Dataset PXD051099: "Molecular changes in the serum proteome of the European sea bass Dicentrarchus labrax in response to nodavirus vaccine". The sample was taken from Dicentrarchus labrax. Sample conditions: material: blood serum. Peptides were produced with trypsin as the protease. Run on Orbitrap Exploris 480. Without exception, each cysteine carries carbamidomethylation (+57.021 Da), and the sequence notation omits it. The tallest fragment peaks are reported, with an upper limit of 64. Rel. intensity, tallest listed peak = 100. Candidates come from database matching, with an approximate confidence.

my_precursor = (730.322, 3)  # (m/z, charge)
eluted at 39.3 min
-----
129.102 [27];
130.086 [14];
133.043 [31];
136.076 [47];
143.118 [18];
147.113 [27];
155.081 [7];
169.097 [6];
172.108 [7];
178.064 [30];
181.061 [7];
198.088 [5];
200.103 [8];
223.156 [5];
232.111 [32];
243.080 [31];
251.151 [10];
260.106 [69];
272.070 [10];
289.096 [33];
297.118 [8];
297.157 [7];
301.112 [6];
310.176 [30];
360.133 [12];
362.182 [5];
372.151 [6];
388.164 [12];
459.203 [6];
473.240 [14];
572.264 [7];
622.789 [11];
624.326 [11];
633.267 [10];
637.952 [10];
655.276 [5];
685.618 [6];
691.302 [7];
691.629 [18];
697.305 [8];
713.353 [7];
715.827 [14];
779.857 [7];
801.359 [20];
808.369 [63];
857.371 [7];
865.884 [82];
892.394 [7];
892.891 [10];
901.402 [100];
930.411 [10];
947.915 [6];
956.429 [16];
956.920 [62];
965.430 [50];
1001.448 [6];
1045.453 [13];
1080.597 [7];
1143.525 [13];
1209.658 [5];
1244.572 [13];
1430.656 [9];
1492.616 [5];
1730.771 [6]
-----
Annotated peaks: 901.402 = y15^2, 865.884 = y14^2, 260.106 = b2, 808.369 = y13^2, 956.920 = y16-NH3^2, 965.430 = y16^2, 136.076 = imm(Y), 289.096 = internal-CQ, 232.111 = a2, 133.043 = imm(C(cam)), 310.176 = y2, 129.102 = y1-H2O, 147.113 = y1, 801.359 = y6, 956.429 = y16-H2O^2, 473.240 = y3, 715.827 = y11^2, 130.086 = y1-NH3, 1045.453 = y17^2, 1244.572 = y10, 1143.525 = y9, 388.164 = b3, 360.133 = internal-CQA, 622.789 = y10^2, 892.891 = y15-NH3^2, 930.411 = y7, 633.267 = y4, 1430.656 = y11, 200.103 = internal-QA, 172.108 = internal-QA-CO, 857.371 = y14-NH3^2, 892.394 = y15-H2O^2, 779.857 = y12^2, 572.264 = y9^2, 459.203 = b4, 301.112 = internal-N[+0.9840]GQ, 169.097 = internal-PA, 1730.771 = y14, 372.151 = internal-QAN[+0.9840]G
Best hit: VCQAN[+0.9840]GQWTGREPACYYK
Reliability: firm, 99%
Molecular formula: C94H137N27O30S2
Matched intensity: 79%
Bonds covered: 15 of 17
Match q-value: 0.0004
Protein: C3/C5 convertase (LOC127363596, A0A8C4EH92)
Precursor neutral mass: 2187.944 Da